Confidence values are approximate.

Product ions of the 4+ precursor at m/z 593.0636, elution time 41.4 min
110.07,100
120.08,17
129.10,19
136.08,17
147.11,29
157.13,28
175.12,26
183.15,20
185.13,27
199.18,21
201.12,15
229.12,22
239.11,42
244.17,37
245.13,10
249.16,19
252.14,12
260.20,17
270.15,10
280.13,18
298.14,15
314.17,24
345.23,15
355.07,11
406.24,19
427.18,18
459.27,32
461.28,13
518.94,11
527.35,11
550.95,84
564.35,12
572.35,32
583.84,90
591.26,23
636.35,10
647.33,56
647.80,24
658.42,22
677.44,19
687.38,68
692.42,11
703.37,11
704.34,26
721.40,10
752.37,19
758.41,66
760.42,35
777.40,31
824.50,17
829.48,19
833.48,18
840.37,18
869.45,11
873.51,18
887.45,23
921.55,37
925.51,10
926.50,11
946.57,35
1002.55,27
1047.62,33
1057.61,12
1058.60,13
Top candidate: ILQHKDEFNADHPFIYIIR [highly likely]
Modified residues: none
Elemental formula: C111H165N29O29
Calculated mass: 2368.2328 Da
Bond coverage: 5 of 18
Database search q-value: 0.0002
Protein's organism: Bos taurus
Order taken from the database: I1-H12, Y16-I18
Assignments:
* 110.07 = H immonium
* 120.08 = F immonium
* 136.08 = Y immonium
* 175.12 = y1
* 199.18 = a2
* 461.28 = y7²⁺
* 564.35 = y4
* 647.80 = b11-NH3²⁺
* 677.44 = y5
* 824.50 = y6
* 921.55 = y7

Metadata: Derived from Bos taurus. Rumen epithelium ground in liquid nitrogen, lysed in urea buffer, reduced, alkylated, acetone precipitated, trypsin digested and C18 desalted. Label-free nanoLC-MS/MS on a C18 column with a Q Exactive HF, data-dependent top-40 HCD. Experimental condition: strain: Holstein; material: rumen epithelium. Protein digestion was performed with trypsin. The instrument in this experiment was Q Exactive HF; ions were fragmented by HCD.